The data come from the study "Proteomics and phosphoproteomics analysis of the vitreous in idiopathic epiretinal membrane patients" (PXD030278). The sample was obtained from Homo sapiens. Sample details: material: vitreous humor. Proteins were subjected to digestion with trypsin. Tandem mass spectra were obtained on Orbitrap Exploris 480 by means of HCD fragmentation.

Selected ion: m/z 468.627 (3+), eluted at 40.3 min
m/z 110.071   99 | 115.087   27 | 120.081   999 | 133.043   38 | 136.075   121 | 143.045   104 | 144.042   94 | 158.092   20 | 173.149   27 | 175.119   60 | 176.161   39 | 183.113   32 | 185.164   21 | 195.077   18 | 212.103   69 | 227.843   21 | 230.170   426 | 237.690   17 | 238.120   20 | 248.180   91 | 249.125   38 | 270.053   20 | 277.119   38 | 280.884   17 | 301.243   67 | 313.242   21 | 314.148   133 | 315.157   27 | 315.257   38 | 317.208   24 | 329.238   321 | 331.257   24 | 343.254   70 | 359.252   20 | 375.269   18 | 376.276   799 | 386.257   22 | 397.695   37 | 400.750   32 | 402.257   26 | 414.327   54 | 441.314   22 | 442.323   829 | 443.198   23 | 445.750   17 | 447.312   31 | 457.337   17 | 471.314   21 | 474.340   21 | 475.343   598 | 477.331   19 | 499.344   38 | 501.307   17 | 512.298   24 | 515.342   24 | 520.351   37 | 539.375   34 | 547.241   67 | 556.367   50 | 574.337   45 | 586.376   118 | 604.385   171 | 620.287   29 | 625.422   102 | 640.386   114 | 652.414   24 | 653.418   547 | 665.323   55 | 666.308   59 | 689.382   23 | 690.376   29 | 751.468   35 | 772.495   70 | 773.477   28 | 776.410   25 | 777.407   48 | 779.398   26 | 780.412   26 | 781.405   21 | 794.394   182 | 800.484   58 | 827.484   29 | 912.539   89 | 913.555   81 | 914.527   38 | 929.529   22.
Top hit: (+229.16)-VLPNFEVK(+229.16)
Assignment confidence: 99%
Calculated mass: 1402.8590 Da
Intensity explained: 66%
Backbone bonds with an ion: 7 of 7
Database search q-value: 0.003
Precursor neutral mass: 1402.859 Da
Termini: one end was not made by the enzyme
Residues whose order the peaks leave open: none
Ions assigned: imm F 120.08, b2 442.32, y1 376.28, y2 475.34, b4 653.42, tag ion 230.17, b1 329.24, y3 604.39, y3-H2O 586.38, a4 625.42, a5 772.50, PN internal 212.10, a1 301.24, b5 800.48, a2 414.33, FE internal 277.12, FE-CO internal 249.13, b3 539.38, b6 929.53, y1-NH3 359.25, y2-H2O 457.34